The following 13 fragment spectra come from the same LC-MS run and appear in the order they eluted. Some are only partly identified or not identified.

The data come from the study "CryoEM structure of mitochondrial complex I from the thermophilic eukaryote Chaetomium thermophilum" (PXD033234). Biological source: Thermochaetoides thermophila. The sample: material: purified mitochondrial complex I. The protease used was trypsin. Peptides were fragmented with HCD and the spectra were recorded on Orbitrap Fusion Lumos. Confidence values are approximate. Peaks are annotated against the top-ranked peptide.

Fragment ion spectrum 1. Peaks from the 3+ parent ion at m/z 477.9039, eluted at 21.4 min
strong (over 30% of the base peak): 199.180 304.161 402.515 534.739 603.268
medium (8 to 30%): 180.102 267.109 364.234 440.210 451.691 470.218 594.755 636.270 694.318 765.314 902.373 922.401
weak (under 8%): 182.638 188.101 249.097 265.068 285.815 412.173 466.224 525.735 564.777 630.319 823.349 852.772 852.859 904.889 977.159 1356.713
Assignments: 199.18 -> a_2 | 249.10 -> internal HE-H2O | 267.11 -> internal HE | 304.16 -> y_2 | 364.23 -> b_3 | 402.52 -> y_10 3+ | 440.21 -> y_11 3+ | 470.22 -> y_8 2+ | 525.74 -> y_9-H2O 2+ | 534.74 -> y_9 2+ | 564.78 -> b_10 2+ | 594.76 -> y_10-NH3 2+ | 603.27 -> y_10 2+ | 922.40 -> y_8-NH3
Peptide call: LIHEGGYSRDER
Confidence: good
Residues whose order the peaks leave open: G5-D10, E11-R12

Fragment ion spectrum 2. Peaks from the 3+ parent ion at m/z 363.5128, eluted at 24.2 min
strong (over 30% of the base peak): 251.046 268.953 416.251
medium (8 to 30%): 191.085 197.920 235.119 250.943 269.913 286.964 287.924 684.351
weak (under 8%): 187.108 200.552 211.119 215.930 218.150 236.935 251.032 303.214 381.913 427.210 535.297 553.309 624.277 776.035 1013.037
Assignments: 191.09 -> a_2 | 218.15 -> y_2 | 416.25 -> y_4 | 427.21 -> y_8-NH3 2+ | 535.30 -> y_5-H2O | 553.31 -> y_5 | 684.35 -> y_6
Peptide call: SMSVMHPTAK
Confidence: good
Residues whose order the peaks leave open: S1-V4, P7-T8, A9-K10

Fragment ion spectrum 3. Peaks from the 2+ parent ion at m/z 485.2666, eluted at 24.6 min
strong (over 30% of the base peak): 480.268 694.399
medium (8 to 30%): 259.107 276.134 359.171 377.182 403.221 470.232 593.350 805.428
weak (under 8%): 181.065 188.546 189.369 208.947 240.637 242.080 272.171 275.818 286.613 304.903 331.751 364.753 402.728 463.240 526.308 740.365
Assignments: 240.64 -> y_4 2+ | 259.11 -> b_2-NH3 | 276.13 -> b_2 | 359.17 -> b_3-H2O | 377.18 -> b_3 | 402.73 -> y_7-H2O 2+ | 403.22 -> y_7-NH3 2+ | 463.24 -> y_4-NH3 | 480.27 -> y_4 | 593.35 -> y_5 | 694.40 -> y_6 | 805.43 -> y_7-NH3
Peptide call: FQTLPAHR
Confidence: good
Residues whose order the peaks leave open: F1-Q2, P5-R8

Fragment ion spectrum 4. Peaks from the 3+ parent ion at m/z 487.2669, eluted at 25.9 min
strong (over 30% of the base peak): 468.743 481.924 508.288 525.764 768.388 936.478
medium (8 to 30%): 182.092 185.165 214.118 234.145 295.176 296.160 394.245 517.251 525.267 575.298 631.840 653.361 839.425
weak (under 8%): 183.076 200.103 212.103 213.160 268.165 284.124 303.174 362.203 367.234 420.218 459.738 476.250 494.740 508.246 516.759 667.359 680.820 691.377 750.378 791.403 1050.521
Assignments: nothing assigned
Peptide call: TSAQIGAVKNEVSR
Confidence: tentative
Further peaks fit a co-eluting peptide: QALVNPADKYQSK/3 at m/z 487.93, with 200.10 -> b_2 | 234.15 -> y_2 | 362.20 -> y_3 | 525.27 -> y_4 | 653.36 -> y_5 | 768.39 -> y_6 | 839.43 -> y_7 | 936.48 -> y_8 | 1050.52 -> y_9

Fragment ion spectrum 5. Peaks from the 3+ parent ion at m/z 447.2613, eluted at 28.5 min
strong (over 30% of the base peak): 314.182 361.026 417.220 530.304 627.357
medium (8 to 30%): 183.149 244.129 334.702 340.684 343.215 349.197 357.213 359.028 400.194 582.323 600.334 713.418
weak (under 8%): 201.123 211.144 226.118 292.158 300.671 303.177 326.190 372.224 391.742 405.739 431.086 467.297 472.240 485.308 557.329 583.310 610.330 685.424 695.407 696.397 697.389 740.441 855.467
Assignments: 183.15 -> internal LP-CO | 211.14 -> internal LP | 226.12 -> b_2-H2O | 244.13 -> b_2 | 292.16 -> b_5-NH3 2+ | 300.67 -> b_5 2+ | 303.18 -> y_2 | 314.18 -> y_5 2+ | 357.21 -> b_6 2+ | 372.22 -> b_3 | 400.19 -> y_3-NH3 | 405.74 -> b_7 2+ | 417.22 -> y_3 | 467.30 -> b_4-H2O | 472.24 -> internal DKID | 485.31 -> b_4 | 530.30 -> y_4 | 582.32 -> b_5-H2O | 583.31 -> b_5-NH3 | 600.33 -> b_5 | 610.33 -> y_5-NH3 | 627.36 -> y_5 | 685.42 -> a_6 | 695.41 -> b_6-H2O | 696.40 -> b_6-NH3 | 713.42 -> b_6 | 740.44 -> y_6 | 855.47 -> y_7
Peptide call: KDKIDLPLNQR
Confidence: firm
Residues whose order the peaks leave open: K1-D2, Q10-R11

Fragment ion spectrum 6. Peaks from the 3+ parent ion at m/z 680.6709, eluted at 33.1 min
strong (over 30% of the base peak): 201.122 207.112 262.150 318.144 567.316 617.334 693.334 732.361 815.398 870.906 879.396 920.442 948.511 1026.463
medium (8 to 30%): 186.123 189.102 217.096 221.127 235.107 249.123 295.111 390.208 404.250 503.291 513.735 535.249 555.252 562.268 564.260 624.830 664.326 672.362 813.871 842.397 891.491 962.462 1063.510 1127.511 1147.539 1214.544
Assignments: 201.12 -> b_2 | 693.33 -> y_12 2+ | 842.40 -> y_15 2+ | 870.91 -> y_16 2+ | 920.44 -> y_17 2+
Peptide call: SIVGPSNPAGDEEDEVLRR
Confidence: tentative
Further peaks fit a co-eluting peptide: FSTFM(+15.99)DNLQSR/2 at m/z 681.31, with 235.11 -> b_2 | 262.15 -> y_2 | 390.21 -> y_3 | 503.29 -> y_4 | 617.33 -> y_5 | 732.36 -> y_6 | 879.40 -> y_7 | 1026.46 -> y_8 | 1127.51 -> y_9 | 1214.54 -> y_10

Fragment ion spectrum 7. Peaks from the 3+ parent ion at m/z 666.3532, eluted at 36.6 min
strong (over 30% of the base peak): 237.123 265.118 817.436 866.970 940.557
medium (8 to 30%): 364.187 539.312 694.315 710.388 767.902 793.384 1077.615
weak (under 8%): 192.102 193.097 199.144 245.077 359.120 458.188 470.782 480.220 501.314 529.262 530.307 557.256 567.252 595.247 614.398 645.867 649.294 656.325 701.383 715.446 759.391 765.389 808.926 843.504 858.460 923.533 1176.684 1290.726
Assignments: 199.14 -> internal VV | 237.12 -> a_2 | 245.08 -> internal DE | 265.12 -> b_2 | 359.12 -> internal DEN | 364.19 -> b_3 | 458.19 -> internal VDEN | 470.78 -> y_8 2+ | 480.22 -> internal ENVH | 501.31 -> y_4 | 530.31 -> y_9-H2O 2+ | 539.31 -> y_9 2+ | 614.40 -> y_5 | 645.87 -> y_11 2+ | 701.38 -> y_12-H2O 2+ | 710.39 -> y_12 2+ | 715.45 -> y_6 | 759.39 -> y_13-NH3 2+ | 767.90 -> y_13 2+ | 808.93 -> y_14-NH3 2+ | 817.44 -> y_14 2+ | 843.50 -> y_7 | 858.46 -> y_15-NH3 2+ | 866.97 -> y_15 2+ | 923.53 -> y_8-NH3 | 940.56 -> y_8 | 1077.62 -> y_9 | 1176.68 -> y_10 | 1290.73 -> y_11
Peptide call: TYVVDENVHPQTINVLR
Confidence: firm
Residues whose order the peaks leave open: T1-Y2, N14-R17

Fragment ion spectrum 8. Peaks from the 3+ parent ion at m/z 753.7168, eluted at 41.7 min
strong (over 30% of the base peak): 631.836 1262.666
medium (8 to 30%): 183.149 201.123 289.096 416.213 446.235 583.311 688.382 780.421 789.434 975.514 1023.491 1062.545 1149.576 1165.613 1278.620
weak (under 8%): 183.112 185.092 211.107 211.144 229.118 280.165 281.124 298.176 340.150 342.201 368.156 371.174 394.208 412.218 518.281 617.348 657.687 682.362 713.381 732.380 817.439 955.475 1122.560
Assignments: 183.11 -> internal LS-H2O | 183.15 -> internal PL-CO | 185.09 -> internal PS | 201.12 -> internal LS | 211.14 -> internal PL | 280.17 -> internal PLS-H2O | 289.10 -> b_3 | 298.18 -> internal PLS | 371.17 -> internal C(+57.02)PL | 412.22 -> internal PLSN | 446.24 -> y_4 | 583.31 -> y_10 2+ | 631.84 -> y_11 2+ | 657.69 -> y_18 3+ | 682.36 -> y_6 | 688.38 -> y_12 2+ | 780.42 -> y_14 2+ | 955.48 -> y_8 | 1165.61 -> y_10 | 1262.67 -> y_11
Peptide call: GAC(+57.02)PLSNPSIPPIC(+57.02)LHVPSSR
Confidence: good
Residues whose order the peaks leave open: G1-C3, P4-N7, P8-S9, P12-I13, C14-L15, H16-V17, P18-R21

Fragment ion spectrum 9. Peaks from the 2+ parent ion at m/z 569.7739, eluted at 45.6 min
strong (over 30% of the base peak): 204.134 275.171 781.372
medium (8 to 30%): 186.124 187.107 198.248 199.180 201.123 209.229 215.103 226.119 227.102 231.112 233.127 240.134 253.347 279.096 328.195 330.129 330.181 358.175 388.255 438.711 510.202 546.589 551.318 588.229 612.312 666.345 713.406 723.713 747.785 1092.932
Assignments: 186.12 -> y_2-H2O | 187.11 -> y_2-NH3 | 204.13 -> y_2 | 215.10 -> internal VD | 231.11 -> a_2 | 275.17 -> y_3 | 279.10 -> internal DY | 330.13 -> internal VDD | 330.18 -> a_3 | 358.18 -> b_3 | 388.26 -> y_4 | 551.32 -> y_5 | 588.23 -> b_5 | 666.35 -> y_6 | 781.37 -> y_7
Peptide call: (-17.03)-QFVDDYLAGK
Confidence: firm
Residues whose order the peaks leave open: Q1-V3, G9-K10

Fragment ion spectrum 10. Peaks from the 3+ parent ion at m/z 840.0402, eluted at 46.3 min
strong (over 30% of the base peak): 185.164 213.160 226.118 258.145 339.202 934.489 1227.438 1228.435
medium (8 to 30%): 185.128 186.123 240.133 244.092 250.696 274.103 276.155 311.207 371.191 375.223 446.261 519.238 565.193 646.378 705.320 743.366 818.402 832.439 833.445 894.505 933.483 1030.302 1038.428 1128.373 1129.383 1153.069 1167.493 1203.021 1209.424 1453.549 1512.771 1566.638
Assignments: 185.13 -> b_2 | 258.15 -> y_2-H2O | 276.16 -> y_2 | 519.24 -> y_4 | 705.32 -> y_5 | 818.40 -> y_6 | 1167.49 -> y_18 2+ | 1203.02 -> y_19 2+
Peptide call: IALEQC(+57.02)DMHDMVQELWDQEK
Confidence: good
Residues whose order the peaks leave open: L3-E14, D17-Q18, E19-K20

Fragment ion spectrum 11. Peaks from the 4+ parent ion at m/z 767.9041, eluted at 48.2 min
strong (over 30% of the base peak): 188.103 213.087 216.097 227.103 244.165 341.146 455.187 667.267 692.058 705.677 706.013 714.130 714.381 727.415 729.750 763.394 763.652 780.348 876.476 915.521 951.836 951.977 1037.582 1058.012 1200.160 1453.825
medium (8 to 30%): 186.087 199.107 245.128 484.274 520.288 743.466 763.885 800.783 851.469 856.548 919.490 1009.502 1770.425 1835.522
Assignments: 188.10 -> a_2 | 199.11 -> internal TP | 213.09 -> internal PD | 216.10 -> b_2 | 227.10 -> internal PE | 245.13 -> internal PF | 341.15 -> internal PEN | 455.19 -> internal PENN | 484.27 -> internal IIEQ | 520.29 -> internal PFKF | 667.27 -> internal PENNPD | 692.06 -> y_17 3+ | 714.13 -> y_24 4+ | 714.38 -> y_24 4+ 13C | 727.42 -> y_12 2+ | 729.75 -> y_18 3+ | 743.47 -> y_6 | 763.39 -> p-H2O 4+ | 763.65 -> p-NH3 4+ | 851.47 -> y_14 2+ | 856.55 -> y_7 | 876.48 -> y_22 3+ | 915.52 -> y_15 2+ | 919.49 -> y_23 3+ | 951.84 -> y_24 3+ | 1037.58 -> y_17 2+ | 1200.16 -> y_20 2+ | 1453.83 -> y_12
Peptide call: NTPENNPDIPFKFTPENEKIIEQILK
Confidence: good
Residues whose order the peaks leave open: N1-T2, P7-D8, P10-F11, F13-T14, P15-K19, I21-K26

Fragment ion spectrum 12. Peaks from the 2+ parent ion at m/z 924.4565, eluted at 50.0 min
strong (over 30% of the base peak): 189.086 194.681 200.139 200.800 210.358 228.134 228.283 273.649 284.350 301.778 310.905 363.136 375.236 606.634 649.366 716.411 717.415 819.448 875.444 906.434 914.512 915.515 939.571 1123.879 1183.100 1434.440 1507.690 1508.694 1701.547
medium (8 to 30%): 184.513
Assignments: 200.14 -> a_2 | 228.13 -> b_2 | 906.43 -> y_8 | 1507.69 -> y_13 | 1508.69 -> y_13 13C
Peptide call: NLLTEEELAISEMAER
Confidence: tentative

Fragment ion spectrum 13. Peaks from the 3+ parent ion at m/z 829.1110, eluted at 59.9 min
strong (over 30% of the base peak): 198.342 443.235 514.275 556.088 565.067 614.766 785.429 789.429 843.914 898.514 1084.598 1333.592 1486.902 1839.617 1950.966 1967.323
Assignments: 443.24 -> y_4 | 514.28 -> y_5 | 785.43 -> y_8 | 789.43 -> y_15 2+ | 898.51 -> y_9 | 1084.60 -> y_10
Peptide call: VSNNPSVPLPPLDAWLSALAGPNR
Confidence: good
Residues whose order the peaks leave open: V1-L9, P10-A14, S17-L19, G21-R24